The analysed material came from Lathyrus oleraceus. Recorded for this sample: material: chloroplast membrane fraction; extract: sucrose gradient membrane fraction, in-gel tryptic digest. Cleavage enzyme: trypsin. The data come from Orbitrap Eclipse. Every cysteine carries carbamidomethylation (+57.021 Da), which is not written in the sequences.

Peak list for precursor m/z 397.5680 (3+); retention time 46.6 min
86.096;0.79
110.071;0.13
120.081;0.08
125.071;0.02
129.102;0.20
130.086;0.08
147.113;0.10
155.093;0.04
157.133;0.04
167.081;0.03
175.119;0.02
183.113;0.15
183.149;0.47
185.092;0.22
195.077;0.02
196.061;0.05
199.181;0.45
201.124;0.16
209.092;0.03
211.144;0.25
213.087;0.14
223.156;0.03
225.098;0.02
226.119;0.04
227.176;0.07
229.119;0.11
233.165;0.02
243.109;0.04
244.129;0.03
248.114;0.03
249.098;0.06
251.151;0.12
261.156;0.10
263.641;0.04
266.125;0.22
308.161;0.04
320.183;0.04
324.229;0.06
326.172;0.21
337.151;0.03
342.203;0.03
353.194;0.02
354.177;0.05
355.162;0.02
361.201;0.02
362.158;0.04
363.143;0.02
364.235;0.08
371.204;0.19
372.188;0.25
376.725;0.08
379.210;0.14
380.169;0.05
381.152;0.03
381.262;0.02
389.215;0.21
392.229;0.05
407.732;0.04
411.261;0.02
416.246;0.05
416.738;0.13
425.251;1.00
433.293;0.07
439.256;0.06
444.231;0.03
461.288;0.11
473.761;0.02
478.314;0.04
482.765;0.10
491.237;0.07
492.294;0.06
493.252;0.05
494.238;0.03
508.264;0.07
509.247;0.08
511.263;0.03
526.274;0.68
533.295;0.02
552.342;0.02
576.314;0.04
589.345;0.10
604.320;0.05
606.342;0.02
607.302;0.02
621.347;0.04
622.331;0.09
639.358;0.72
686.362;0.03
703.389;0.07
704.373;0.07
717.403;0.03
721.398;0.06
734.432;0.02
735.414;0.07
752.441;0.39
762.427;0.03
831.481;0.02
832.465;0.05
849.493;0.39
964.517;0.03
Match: ILDPLLHQNK
Conf.: 99%
Modified residues: none | Precursor error: +0.2 ppm | Share of listed intensity explained: 84% | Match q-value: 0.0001 | Source protein: Protein RETICULATA-RELATED 4 (KIW84_074924, A0A9D5A168) | Observed mass: 1189.682 Da
Explained peaks:
86.10: immonium L/I
110.07: immonium H
129.10: y1-H2O
130.09: y1-NH3
147.11: y1
183.15: PL-CO internal
185.09: DP-CO internal
199.18: a2
201.12: LD-CO internal
211.14: PL internal
213.09: DP internal
223.16: LH-CO internal
227.18: b2
229.12: LD internal
243.11: QN internal
244.13: y2-NH3
251.15: LH internal
261.16: y2
263.64: y4++
266.13: HQ internal
320.18: y5++
324.23: PLL internal
326.17: LDP internal
342.20: b3
364.24: LLH internal
371.20: y3-H2O
372.19: y3-NH3
376.73: y6++
379.21: LHQ internal
380.17: HQN internal
389.22: y3
411.26: a4
416.74: y7-NH3++
425.25: y7++
439.26: b4
461.29: PLLH internal
473.76: y8-H2O++
482.77: y8++
492.29: LLHQ internal
493.25: LHQN internal
508.26: y4-H2O
509.25: y4-NH3
526.27: y4
552.34: b5
589.35: PLLHQ internal
622.33: y5-NH3
639.36: y5
703.39: PLLHQN internal
735.41: y6-NH3
752.44: y6
832.47: y7-NH3
849.49: y7
964.52: y8